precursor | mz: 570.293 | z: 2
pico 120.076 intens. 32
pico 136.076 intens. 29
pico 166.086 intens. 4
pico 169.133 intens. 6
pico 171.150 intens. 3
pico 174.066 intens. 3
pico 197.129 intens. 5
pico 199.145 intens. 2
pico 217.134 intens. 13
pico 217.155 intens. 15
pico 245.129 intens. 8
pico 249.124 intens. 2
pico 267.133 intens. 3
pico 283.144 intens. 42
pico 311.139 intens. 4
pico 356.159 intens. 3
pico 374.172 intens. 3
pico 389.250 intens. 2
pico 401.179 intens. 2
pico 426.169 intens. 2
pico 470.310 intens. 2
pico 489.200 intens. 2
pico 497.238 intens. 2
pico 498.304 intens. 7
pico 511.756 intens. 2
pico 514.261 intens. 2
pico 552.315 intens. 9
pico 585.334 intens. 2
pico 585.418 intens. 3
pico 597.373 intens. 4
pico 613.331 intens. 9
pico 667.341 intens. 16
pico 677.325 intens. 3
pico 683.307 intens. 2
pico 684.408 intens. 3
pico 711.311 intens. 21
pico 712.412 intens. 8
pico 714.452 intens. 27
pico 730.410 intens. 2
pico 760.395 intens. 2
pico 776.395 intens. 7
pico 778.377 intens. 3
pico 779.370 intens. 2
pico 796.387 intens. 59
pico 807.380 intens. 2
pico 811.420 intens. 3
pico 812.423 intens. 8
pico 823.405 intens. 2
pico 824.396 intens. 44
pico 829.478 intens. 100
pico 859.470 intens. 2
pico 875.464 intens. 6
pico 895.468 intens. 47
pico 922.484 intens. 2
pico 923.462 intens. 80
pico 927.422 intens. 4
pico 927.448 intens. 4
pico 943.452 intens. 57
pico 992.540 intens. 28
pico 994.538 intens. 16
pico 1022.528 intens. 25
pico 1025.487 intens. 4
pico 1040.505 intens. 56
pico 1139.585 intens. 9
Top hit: VPFEDYTRL, almost certain, 99%
Modified residues: none | Calculated mass: 1138.5659 Da | Bonds covered: 6 of 8 | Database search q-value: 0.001 | Protein: Centrosomal protein of 83 kDa (CEP83, Q9Y592) | Position in protein: 607-615 | Precursor neutral mass: 1138.571 Da | Order not shown by the fragments: T7-L9
Fragment annotation: 389.250: y_3; 552.315: y_4; 667.341: y_5; 796.387: y_6; 943.452: y_7; 1040.505: y_8; 197.129: b_2; 778.377: y_6-H2O; 511.756: y_8-H2O 2+; 169.133: a_2; 356.159: int(PFE-H2O); 374.172: int(PFE); 489.200: int(PFED); 136.076: Y immonium

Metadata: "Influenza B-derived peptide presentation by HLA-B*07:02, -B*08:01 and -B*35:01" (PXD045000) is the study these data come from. The sample was taken from Homo sapiens. Sample details: strain: C1R.B*35:01; material: B-lymphoblastoid cells; genotype: transfected with HLA-B*35:01; treatment: uninfected; extract: HLA class I peptides immunopurified with W6/32 antibody; fraction: pool 3. No protease step here; the peptides were measured undigested. Instrument = Q Exactive.